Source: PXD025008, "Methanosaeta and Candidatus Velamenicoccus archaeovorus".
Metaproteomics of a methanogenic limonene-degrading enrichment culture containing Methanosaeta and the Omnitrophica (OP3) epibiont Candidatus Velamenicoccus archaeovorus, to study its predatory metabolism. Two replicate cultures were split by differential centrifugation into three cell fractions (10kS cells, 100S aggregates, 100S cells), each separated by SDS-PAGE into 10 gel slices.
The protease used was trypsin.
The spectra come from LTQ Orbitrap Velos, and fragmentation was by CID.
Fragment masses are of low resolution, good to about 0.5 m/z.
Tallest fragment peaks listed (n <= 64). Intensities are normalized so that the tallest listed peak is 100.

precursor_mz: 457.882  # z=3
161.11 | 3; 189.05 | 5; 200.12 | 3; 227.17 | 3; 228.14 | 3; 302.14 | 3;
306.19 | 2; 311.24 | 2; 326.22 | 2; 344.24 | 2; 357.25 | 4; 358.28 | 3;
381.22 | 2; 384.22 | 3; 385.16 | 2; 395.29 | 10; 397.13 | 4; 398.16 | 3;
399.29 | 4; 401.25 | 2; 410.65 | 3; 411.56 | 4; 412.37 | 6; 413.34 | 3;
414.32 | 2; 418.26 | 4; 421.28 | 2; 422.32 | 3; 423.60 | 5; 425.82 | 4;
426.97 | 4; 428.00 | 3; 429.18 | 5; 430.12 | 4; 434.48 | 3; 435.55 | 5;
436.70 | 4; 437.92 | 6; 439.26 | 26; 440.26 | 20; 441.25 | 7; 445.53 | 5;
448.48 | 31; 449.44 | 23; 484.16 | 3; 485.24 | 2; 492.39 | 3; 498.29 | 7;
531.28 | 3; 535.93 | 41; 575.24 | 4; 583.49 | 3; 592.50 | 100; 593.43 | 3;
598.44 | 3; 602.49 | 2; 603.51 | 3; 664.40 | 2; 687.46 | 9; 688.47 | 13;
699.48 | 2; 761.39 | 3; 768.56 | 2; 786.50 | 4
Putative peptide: GMISDKEIGM[Oxidation]M[Oxidation]K - very high
Mods: oxidation on M10 and oxidation on M11
Elemental formula: C55H98N14O20S3
Monoisotopic mass: 1370.6244 Da
Intensity explained: 42%
Precursor neutral mass: 1370.624 Da
Fragment assignments: {"498.29": "y4", "535.93": "y9²⁺", "592.50": "y10²⁺", "395.29": "y10³⁺", "439.26": "y11³⁺", "189.05": "b2", "302.14": "b3", "761.39": "b7"}